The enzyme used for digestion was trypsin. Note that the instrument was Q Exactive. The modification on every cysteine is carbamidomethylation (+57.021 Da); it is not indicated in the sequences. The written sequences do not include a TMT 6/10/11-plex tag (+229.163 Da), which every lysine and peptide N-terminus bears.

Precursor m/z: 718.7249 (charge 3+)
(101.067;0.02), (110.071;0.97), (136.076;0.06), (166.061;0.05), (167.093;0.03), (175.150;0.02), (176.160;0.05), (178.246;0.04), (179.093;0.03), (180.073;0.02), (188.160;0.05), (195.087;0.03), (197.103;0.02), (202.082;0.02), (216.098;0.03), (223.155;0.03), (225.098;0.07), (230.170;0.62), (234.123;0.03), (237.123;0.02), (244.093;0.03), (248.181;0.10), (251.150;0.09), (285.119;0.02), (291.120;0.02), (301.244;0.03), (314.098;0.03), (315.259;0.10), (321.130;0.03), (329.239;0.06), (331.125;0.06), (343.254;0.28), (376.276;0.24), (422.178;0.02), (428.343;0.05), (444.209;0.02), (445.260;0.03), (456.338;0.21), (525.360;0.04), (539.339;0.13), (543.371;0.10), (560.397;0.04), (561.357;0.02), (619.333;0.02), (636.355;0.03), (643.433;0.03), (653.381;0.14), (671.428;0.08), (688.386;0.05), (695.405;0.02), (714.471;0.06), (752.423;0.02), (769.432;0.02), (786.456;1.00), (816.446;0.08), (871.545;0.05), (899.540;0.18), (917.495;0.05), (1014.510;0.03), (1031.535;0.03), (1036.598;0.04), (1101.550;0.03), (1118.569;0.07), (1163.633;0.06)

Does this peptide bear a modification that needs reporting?
No, there is none to report.

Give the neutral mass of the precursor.
A neutral mass of 2153.153 Da follows from (m/z − 1.00728) × 3.

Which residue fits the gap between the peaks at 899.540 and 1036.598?
The step is 137.058; histidine (H) has residue mass 137.059 and matches it.

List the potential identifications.
LISQDIHSNTYNYK
Probability: 99%

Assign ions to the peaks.
786.46 b5, 110.07 H immonium, 230.17 intact tag, 343.25 b1, 376.28 y1, 456.34 b2, 899.54 b6, 653.38 y3, 539.34 y2, 315.26 a1, 543.37 b3, 251.15 internal-IH, 816.45 y4, 671.43 b4, 225.10 internal-HS, 1118.57 y7, 331.13 internal-SQD, 136.08 Y immonium, 871.55 a6, 917.50 y5, 428.34 a2, 1036.60 b7, 525.36 b3-H2O, 1031.54 y6, 643.43 a4, 1014.51 y6-NH3, 1101.55 y7-NH3, 216.10 internal-SQ, 636.36 y3-NH3, 223.16 internal-IH-CO, 244.09 internal-QD, 202.08 internal-SN, 444.21 internal-ISQD, 769.43 b5-NH3, 197.10 internal-HS-CO

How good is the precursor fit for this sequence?
The deviation from the calculated m/z of 718.7247 is +0.3 ppm.

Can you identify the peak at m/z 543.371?
It is b3 at m/z 543.371: the first 3 residues (LIS), charge 1+.

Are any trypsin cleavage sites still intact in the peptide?
Missed sites: 0.

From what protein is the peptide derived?
60S ribosomal export protein NMD3 (NMD3, Q96D46), residues 226 to 239.